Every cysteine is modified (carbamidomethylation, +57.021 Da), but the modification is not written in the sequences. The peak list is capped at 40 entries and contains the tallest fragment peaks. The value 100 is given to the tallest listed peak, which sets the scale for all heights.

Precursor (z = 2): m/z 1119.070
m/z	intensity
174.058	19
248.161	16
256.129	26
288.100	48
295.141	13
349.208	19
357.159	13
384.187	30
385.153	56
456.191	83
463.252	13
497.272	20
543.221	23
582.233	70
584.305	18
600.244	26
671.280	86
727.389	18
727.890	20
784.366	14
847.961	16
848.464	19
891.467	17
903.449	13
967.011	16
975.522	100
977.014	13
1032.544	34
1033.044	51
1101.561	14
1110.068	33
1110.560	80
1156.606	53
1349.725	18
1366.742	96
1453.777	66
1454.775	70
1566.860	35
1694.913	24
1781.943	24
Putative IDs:
1. [Acetyl]-MNPASGALSPLPRPNGTANTTK (confident)
Mods: acetylation on the N-terminus; Formula: C94H157N29O32S; Calculated monoisotopic mass: 2236.1270 Da; Backbone bonds with an ion: 14 of 21; Organism: Homo sapiens; Precursor neutral mass: 2236.125 Da; Residues whose order the peaks leave open: P10-L11, P12-R13, P14-A18, T21-K22
Fragment ions: 248.161 = y(2); 349.208 = y(3); 463.252 = y(4); 903.449 = y(9); 1156.606 = y(11); 1366.742 = y(13); 1453.777 = y(14); 727.389 = y(14)++; 1566.860 = y(15); 1694.913 = y(17); 847.961 = y(17)++; 1781.943 = y(18); 975.522 = y(20)++; 1032.544 = y(21)++; 174.058 = b(1); 288.100 = b(2); 385.153 = b(3); 456.191 = b(4); 543.221 = b(5); 600.244 = b(6); 671.280 = b(7); 784.366 = b(8); 1349.725 = y(13)-NH3; 967.011 = y(20)-NH3++; 582.233 = b(6)-H2O; 357.159 = a(3); 1110.068 = precursor-H2O++; 1110.560 = precursor-NH3++; 256.129 = int. PAS; 384.187 = int. PASGA; 497.272 = int. PASGAL; 727.890 = y(14)++ iso1; 848.464 = y(17)++ iso1; 1033.044 = y(21)++ iso1; 1454.775 = y(14) iso1

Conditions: The sample was taken from Homo sapiens. Protein cleavage by trypsin. How were the ions fragmented? By HCD.